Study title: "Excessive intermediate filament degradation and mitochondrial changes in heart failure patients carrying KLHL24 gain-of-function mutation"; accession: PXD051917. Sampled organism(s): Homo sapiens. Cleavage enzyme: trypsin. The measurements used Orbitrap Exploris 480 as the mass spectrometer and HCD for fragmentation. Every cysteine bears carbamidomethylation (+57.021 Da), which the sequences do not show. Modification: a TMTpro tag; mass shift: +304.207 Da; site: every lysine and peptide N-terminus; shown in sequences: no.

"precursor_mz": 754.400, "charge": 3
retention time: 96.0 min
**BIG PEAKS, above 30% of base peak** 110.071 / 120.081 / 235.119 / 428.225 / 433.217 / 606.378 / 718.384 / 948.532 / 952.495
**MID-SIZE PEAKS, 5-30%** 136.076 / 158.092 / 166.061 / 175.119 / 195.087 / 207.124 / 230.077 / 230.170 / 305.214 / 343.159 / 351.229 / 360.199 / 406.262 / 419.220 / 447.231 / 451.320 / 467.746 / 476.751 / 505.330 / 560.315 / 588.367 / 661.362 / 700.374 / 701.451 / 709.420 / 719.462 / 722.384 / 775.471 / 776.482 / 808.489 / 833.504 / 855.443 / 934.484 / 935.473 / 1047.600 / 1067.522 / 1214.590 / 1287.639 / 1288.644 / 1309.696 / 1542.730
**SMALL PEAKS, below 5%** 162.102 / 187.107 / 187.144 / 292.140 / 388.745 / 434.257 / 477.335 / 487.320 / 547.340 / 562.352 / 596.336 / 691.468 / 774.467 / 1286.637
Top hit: TVTLGGDVFDPHGTLSGGAR 0.99
Modifications: only the fixed ones; Chemical formula: C92[13C]7H158N26[15N]2O32; Calculated monoisotopic mass: 2260.1772 Da; Explained intensity: 81%; Cleavages seen: 17 of 19; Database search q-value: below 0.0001; Neutral mass: 2260.178 Da
Identified fragments: 175.119 y1 | 360.199 y4 | 447.231 y5 | 560.315 y6 | 661.362 y7 | 718.384 y8 | 855.443 y9 | 428.225 y9++ | 952.495 y10 | 476.751 y10++ | 1067.522 y11 | 1214.590 y12 | 1542.730 y16 | 406.262 b1 | 505.330 b2 | 606.378 b3 | 719.462 b4 | 776.482 b5 | 833.504 b6 | 948.532 b7 | 1047.600 b8 | 1309.696 b10 | 158.092 y1-NH3 | 700.374 y8-H2O | 419.220 y9-H2O++ | 934.484 y10-H2O | 935.473 y10-NH3 | 467.746 y10-H2O++ | 487.320 b2-H2O | 588.367 b3-H2O | 701.451 b4-H2O | 477.335 a2 | 691.468 a4 | 195.087 internal-HG | 207.124 internal-PH-CO | 230.077 internal-GGD | 235.119 internal-PH | 292.140 internal-PHG | 343.159 internal-LGGD | 110.071 imm H | 120.081 imm F | 305.214 tag ion